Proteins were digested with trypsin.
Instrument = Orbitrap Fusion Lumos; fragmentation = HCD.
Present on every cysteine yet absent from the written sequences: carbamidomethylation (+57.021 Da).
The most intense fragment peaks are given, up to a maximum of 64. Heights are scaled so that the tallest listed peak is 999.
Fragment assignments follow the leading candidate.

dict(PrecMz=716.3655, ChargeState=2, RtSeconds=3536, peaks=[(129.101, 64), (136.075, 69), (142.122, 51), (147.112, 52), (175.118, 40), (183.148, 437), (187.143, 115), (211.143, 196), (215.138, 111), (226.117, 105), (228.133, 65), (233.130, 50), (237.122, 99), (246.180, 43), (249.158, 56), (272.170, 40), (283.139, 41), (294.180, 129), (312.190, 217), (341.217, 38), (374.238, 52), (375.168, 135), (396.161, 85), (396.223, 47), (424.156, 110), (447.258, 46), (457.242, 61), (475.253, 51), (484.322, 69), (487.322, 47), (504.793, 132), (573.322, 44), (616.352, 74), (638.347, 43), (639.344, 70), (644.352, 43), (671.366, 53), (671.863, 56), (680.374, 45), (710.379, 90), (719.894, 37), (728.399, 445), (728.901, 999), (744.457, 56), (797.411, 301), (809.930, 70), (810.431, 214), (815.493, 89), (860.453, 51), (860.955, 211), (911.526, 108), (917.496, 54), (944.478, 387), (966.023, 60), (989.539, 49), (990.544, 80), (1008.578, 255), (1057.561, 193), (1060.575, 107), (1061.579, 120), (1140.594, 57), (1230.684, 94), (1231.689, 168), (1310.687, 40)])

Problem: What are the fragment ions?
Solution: 136.075 imm. Y, 175.118 y1, 228.133 b2, 375.168 b3, 639.344 y5, 710.379 y6, 797.411 y7, 944.478 y8, 1057.561 y9, 1140.594 y10-CH4SO

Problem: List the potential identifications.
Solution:
  LNM(ox)LFSATLSYR (0.99)

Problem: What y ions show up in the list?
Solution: y1, y5, y6, y7, y8 and y9.

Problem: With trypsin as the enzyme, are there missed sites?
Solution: No missed sites.

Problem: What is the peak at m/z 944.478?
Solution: At m/z 944.478: y8, corresponding to the last 8 residues (FSATLSYR), charge 1+.

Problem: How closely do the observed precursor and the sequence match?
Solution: m/z calculated: 716.3687. Resulting error: -4.4 ppm.